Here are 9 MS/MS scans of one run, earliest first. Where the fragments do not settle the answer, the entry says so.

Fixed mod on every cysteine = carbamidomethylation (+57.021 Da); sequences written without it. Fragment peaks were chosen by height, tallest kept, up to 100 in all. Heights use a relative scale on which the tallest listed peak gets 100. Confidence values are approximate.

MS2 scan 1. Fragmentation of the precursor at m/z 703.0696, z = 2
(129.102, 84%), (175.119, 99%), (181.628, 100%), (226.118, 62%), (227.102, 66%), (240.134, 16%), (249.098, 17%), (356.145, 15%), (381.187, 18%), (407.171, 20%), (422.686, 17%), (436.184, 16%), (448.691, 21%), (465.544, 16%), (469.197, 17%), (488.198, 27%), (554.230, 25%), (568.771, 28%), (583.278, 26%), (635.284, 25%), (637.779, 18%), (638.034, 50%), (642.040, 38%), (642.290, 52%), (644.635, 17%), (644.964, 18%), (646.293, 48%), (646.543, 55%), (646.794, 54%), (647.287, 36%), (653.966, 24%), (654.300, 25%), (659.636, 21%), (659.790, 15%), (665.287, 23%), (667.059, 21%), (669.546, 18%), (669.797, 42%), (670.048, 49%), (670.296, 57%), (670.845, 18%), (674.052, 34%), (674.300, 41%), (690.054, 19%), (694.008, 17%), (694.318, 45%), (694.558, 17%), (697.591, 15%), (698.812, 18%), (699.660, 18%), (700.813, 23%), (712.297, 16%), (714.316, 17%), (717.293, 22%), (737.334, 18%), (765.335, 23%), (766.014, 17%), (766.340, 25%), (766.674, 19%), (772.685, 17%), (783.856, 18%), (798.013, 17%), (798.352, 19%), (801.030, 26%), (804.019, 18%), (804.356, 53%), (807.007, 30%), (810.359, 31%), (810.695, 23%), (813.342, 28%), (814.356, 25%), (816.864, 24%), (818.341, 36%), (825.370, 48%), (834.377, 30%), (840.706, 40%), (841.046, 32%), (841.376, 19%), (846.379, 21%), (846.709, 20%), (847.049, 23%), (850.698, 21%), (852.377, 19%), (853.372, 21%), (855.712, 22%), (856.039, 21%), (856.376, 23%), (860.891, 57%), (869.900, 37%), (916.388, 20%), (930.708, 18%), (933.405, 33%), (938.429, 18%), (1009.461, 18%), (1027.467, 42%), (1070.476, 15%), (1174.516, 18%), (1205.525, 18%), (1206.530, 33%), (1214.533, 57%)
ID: none found
Several fragments fit a peptide of similar m/z: KEDDSHTTLHETTATAHTYSSNHQP, 4+, precursor 702.82. Ions: 381.187 -> y3; 488.198 -> b4; 813.342 -> b7; 933.405 -> y8; 1027.467 -> b9

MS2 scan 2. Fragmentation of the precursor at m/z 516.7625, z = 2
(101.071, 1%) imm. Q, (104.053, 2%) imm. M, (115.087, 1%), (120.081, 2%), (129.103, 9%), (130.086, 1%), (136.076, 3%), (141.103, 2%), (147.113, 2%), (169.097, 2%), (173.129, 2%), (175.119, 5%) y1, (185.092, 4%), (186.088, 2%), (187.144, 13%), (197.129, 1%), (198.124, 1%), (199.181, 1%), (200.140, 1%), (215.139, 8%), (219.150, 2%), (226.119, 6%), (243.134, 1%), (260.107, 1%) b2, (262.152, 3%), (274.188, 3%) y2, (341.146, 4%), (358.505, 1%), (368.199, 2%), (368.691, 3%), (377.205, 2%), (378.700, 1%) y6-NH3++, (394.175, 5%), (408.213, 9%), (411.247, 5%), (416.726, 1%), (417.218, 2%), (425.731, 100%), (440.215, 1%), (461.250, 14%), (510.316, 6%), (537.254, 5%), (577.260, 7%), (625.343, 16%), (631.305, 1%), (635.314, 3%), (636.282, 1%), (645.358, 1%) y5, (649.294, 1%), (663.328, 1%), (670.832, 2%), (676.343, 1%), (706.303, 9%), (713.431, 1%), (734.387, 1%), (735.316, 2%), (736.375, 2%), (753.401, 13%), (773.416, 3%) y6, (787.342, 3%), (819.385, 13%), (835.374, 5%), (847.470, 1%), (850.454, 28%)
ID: MQQLEEVR
Probability correct: 0.45

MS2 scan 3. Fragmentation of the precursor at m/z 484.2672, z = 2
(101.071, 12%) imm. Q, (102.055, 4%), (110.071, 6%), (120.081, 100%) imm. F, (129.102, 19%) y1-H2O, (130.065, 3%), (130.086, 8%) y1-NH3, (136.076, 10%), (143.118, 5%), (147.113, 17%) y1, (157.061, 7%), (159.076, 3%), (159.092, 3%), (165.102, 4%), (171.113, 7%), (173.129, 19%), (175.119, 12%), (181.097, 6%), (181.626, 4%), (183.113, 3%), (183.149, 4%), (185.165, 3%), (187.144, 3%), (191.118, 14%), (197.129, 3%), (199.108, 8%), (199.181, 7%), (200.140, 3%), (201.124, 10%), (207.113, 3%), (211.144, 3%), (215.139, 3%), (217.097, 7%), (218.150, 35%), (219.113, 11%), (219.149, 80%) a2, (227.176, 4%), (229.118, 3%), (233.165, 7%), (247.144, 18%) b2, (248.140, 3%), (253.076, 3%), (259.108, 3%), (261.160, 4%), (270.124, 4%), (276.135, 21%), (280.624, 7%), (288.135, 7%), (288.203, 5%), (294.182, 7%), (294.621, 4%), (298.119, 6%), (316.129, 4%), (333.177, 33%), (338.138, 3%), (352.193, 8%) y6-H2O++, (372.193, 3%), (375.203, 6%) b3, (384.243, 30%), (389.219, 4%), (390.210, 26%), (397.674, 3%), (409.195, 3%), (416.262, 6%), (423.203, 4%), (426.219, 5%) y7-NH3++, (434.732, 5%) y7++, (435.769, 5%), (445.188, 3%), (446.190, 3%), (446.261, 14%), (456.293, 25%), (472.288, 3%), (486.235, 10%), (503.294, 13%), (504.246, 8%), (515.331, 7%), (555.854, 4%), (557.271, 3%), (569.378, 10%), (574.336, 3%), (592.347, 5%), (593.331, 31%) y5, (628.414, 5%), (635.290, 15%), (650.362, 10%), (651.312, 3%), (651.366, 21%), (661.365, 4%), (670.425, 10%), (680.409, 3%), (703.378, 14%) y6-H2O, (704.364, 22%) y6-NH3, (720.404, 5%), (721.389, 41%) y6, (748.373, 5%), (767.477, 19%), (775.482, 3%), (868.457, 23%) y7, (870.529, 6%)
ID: VFQPTFTK
Probability correct: 0.40

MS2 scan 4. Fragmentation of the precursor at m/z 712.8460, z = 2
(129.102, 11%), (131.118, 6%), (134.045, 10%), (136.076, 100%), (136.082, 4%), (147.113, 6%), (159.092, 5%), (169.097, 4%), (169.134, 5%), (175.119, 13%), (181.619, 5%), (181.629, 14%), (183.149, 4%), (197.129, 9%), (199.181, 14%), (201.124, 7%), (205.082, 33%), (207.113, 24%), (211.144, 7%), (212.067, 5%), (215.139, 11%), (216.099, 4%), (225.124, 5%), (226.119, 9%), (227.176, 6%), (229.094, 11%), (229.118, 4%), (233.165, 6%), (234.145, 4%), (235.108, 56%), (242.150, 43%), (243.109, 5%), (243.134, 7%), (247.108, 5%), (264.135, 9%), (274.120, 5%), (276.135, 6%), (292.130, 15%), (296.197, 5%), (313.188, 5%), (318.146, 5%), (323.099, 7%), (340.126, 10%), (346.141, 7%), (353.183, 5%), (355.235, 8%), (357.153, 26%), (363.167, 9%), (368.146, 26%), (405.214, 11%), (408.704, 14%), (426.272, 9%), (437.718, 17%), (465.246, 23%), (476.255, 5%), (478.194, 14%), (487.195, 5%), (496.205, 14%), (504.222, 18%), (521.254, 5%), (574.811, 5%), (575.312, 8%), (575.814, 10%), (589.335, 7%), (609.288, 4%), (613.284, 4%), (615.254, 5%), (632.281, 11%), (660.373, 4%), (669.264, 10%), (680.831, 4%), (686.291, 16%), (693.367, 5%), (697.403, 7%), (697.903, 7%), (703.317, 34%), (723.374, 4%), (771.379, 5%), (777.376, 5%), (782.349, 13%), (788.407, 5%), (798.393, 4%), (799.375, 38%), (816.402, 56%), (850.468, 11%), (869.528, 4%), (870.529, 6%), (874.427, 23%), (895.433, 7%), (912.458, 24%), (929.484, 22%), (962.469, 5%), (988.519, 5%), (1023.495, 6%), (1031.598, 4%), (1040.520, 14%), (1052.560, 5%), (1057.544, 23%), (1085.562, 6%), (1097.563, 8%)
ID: not identified

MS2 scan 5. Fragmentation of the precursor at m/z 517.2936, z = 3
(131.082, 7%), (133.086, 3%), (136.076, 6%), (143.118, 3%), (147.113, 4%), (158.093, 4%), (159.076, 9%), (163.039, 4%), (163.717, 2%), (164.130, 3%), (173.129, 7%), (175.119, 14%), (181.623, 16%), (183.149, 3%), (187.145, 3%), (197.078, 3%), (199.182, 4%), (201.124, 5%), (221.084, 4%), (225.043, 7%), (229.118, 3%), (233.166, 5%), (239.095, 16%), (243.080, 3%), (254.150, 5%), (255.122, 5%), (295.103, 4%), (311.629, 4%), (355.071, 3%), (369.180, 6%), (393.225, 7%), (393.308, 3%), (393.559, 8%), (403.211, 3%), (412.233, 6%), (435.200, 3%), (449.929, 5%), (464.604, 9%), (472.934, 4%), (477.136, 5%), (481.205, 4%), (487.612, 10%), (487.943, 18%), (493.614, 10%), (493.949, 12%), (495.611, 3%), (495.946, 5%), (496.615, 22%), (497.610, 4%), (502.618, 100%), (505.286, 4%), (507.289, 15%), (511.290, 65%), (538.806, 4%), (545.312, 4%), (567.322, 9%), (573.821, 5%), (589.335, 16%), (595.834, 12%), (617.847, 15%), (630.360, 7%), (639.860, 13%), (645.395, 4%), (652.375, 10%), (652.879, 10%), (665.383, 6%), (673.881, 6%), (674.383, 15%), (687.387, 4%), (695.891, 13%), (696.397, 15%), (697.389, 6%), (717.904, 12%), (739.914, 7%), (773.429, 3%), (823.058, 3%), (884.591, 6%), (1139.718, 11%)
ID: unidentified

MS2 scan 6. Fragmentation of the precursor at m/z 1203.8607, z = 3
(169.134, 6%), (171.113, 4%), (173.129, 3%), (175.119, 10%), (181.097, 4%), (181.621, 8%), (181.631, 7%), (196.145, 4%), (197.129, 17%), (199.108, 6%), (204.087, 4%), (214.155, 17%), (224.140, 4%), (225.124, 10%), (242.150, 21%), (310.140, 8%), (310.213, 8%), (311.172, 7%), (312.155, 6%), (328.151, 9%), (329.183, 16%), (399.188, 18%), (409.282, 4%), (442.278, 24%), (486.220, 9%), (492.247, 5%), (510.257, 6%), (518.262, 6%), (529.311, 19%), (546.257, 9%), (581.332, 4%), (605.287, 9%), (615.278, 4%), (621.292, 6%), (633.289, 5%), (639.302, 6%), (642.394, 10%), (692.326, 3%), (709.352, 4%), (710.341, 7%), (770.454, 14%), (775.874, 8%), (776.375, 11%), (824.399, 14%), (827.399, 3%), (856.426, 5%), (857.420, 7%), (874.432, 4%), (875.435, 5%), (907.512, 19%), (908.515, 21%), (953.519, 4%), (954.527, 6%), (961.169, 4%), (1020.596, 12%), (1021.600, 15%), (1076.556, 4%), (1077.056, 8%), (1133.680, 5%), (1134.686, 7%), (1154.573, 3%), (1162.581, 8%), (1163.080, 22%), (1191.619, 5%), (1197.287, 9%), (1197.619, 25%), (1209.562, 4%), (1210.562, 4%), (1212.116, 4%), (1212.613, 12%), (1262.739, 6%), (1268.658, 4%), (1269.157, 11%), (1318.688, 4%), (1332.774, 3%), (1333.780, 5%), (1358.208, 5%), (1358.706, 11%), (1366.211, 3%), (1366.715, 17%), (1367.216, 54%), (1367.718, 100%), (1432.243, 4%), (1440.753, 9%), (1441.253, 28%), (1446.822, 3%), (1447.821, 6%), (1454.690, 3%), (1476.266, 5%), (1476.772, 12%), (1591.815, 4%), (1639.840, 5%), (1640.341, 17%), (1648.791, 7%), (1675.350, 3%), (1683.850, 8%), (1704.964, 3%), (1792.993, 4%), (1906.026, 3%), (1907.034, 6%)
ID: no confident match
Several fragments fit a peptide of similar m/z: QLSPTEAFPVLVGDMDNSGSLNAQIIHQLSPGLR, 3+, precursor 1202.29. Ions: 175.119 -> y1; 242.150 -> b2; 329.183 -> b3; 442.278 -> y4; 529.311 -> y5; 642.394 -> y6; 770.454 -> y7; 874.432 -> b8; 907.512 -> y8; 1020.596 -> y9; 1133.680 -> y10; 1332.774 -> y12; 1446.822 -> y13

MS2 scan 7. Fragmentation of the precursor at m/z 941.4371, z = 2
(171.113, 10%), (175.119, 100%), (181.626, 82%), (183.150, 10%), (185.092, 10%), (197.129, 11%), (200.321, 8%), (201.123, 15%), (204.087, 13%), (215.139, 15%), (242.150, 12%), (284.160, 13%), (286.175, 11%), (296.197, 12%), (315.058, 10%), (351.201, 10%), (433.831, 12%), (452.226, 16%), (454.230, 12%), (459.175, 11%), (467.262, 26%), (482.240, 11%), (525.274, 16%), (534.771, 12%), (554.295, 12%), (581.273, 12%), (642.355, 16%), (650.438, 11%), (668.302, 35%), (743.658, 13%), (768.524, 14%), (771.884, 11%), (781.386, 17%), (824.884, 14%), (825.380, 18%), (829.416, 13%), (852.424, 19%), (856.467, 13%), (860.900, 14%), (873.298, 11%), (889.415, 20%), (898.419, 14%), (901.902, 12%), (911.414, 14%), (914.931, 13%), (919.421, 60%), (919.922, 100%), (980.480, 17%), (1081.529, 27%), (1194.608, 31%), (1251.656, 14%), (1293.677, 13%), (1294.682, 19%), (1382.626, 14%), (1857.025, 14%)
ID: none found

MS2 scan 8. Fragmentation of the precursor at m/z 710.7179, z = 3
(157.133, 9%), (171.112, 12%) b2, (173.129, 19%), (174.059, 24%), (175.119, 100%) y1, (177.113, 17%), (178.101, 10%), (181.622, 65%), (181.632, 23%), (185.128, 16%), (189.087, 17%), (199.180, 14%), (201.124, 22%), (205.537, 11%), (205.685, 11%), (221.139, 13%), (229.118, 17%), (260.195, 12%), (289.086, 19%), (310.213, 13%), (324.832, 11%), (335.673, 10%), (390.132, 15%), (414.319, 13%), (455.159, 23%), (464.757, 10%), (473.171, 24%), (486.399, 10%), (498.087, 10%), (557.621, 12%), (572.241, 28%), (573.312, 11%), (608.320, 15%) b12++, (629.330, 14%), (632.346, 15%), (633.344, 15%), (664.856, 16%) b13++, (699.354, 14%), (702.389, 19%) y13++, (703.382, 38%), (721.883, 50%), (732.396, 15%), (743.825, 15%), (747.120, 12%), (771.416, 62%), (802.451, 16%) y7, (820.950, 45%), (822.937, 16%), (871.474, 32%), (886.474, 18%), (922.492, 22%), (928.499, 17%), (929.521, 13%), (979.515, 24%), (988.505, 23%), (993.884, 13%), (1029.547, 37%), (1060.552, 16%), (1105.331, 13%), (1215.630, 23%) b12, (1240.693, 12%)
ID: GILPCSVSSRSALTTLSPQR
Probability correct: 0.30

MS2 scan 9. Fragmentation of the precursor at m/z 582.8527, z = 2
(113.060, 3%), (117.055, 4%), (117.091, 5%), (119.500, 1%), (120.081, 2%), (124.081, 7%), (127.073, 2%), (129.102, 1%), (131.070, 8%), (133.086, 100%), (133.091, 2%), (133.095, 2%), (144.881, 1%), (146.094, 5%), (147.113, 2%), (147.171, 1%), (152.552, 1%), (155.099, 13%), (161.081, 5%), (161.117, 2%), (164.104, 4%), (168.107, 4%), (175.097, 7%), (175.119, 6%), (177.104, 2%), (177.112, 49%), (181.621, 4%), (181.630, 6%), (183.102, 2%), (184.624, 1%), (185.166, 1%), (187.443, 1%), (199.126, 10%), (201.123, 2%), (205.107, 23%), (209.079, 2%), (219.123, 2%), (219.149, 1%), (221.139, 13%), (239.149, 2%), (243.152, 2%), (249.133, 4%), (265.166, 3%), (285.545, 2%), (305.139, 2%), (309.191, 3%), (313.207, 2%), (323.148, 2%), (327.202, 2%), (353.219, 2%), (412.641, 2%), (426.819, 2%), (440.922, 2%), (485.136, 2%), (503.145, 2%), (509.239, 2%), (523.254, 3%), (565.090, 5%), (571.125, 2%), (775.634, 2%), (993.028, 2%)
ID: no reliable match

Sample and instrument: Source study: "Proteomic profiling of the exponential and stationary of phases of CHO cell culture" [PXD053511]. The analysed material came from Cricetulus griseus. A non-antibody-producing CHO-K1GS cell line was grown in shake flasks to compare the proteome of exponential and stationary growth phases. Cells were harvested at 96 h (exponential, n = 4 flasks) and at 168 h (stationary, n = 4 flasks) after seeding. Enzyme: trypsin. Spectra from Orbitrap Eclipse, fragmentation method HCD.